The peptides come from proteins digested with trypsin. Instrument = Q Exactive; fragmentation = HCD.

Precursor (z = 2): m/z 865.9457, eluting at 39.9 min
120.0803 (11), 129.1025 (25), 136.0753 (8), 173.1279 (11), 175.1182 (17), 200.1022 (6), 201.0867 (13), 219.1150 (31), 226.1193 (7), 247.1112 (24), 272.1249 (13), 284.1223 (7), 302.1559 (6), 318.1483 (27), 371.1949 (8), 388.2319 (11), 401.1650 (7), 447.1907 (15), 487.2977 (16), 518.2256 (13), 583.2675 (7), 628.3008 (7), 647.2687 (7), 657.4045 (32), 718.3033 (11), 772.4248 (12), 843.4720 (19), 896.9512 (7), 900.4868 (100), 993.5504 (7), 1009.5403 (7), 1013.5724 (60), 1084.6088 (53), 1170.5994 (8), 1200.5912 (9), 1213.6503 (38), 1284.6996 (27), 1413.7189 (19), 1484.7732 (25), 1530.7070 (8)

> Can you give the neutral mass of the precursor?
1729.877 Da, from (m/z − 1.00728) × 2.

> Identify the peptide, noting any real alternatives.
M[Oxidation]VAEAEALGADAVVNVR
Confidence in the match: 99%

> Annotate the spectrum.
- y9, 900.4868
- y10, 1013.5724
- y11, 1084.6088
- y12, 1213.6503
- y6, 657.4045
- a2, 219.1150
- b3, 318.1483
- y13, 1284.6996
- y15, 1484.7732
- b2, 247.1112
- y14, 1413.7189
- y8, 843.4720
- y1, 175.1182
- y4, 487.2977
- b4, 447.1907
- int AEA, 272.1249
- int AE, 201.0867
- b5, 518.2256
- y7, 772.4248
- b7, 718.3033
- y3, 388.2319
- int VAEA, 371.1949
- b6-CH4SO, 583.2675
- int AEAE, 401.1650
- b6, 647.2687

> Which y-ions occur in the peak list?
y1, y3, y4, y6, y7, y8, y9, y10, y11, y12, y13, y14 and y15.